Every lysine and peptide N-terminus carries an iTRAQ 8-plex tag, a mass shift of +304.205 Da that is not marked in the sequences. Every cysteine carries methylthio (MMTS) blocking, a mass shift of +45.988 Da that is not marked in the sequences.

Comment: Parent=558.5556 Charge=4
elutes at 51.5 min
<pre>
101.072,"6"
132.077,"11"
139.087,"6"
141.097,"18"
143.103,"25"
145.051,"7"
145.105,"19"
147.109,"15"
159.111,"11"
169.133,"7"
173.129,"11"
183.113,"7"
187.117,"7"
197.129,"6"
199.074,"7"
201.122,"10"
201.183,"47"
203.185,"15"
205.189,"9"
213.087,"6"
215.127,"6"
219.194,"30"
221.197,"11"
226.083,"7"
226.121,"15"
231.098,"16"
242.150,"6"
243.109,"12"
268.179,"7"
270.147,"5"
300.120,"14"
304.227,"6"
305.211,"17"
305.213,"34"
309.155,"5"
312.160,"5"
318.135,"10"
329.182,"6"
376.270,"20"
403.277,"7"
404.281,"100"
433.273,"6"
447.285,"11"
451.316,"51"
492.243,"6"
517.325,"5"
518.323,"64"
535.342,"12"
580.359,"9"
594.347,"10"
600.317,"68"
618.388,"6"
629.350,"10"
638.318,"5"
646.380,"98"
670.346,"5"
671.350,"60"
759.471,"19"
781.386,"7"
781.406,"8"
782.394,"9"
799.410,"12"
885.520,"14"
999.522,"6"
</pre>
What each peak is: 451.32 y1 +K, 600.32 y2 +C, 671.35 y3 +A, 799.41 y4 +Q, 999.52 y6 +SL, 404.28 b1 +V, 518.32 b2 +N, 646.38 b3 +Q, 759.47 b4 +I, 782.39 y4-NH3, 629.35 b3-NH3, 885.52 b6-H2O, 618.39 a3, 173.13 VT-CO internal, 183.11 VT-H2O internal, 201.12 VT internal, 213.09 TE-H2O internal, 231.10 TE internal, 242.15 QI internal, 243.11 NQ internal, 329.18 SLQ internal, 101.07 immonium Q, 305.21 cleaved tag
Candidates:
* VNQIGSVTESLQACK (confidence 85%)
* VNQIGSVTESIQACK (confidence 10%)
Elemental formula: C80[13C]14H163N25[15N]2O30S2
Precursor mass error: +1.0 ppm
Share of listed intensity explained: 58%

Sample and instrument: Material from Homo sapiens was analysed. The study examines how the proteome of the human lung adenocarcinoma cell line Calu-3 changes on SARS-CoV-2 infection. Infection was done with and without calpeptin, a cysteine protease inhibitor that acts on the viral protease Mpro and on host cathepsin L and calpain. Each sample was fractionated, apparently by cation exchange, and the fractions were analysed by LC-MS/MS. The sample: strain: Calu-3; material: cells. Protein digestion was performed with trypsin. Analysis was carried out on TripleTOF 5600.